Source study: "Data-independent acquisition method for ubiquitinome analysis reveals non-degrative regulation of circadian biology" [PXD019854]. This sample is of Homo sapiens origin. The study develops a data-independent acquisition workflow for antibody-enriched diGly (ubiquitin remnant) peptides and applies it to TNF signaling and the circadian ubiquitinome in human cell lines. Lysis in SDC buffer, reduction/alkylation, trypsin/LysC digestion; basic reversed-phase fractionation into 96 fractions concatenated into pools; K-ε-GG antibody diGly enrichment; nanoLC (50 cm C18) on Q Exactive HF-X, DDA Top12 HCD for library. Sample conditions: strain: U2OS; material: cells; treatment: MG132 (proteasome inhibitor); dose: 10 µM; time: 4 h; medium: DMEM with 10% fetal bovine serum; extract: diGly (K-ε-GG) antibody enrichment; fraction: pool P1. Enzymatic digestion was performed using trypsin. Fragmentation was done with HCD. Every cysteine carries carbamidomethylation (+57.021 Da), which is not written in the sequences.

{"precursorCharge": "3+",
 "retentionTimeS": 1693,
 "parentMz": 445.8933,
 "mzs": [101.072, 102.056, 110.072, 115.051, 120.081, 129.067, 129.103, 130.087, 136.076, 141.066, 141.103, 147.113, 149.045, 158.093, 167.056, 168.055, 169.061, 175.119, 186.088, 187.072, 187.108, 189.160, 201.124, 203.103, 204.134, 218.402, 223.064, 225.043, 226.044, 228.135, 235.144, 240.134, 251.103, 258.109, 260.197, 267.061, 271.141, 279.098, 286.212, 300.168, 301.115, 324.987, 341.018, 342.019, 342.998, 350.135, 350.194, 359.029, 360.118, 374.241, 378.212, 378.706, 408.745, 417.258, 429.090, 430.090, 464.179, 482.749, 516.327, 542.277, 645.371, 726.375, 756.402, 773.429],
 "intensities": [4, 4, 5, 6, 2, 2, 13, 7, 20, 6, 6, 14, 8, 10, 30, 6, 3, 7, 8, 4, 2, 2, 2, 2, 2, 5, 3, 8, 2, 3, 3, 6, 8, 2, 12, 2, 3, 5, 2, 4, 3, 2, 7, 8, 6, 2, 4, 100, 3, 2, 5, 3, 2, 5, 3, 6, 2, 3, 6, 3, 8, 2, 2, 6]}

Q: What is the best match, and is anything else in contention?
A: NADYVQEVK[GG]R, probability 99%

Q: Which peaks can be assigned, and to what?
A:
* 175.12 = y1
* 417.26 = y2
* 516.33 = y3
* 645.37 = y4
* 773.43 = y5
* 186.09 = b2
* 301.12 = b3
* 464.18 = b4
* 756.40 = y5-NH3
* 378.21 = y5-H2O 2+
* 378.71 = y5-NH3 2+
* 169.06 = b2-NH3
* 158.09 = a2
* 350.14 = ADY internal
* 101.07 = Imm-Q
* 102.06 = Imm-E
* 136.08 = Imm-Y

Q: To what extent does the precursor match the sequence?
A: A theoretical m/z of 445.8932 puts the error at +0.1 ppm.

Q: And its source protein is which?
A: Synaptic vesicle membrane protein VAT-1 homolog-like (VAT1L, Q9HCJ6), residues 232 to 241.

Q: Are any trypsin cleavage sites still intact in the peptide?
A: It has none.

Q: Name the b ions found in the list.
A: b2, b3 and b4.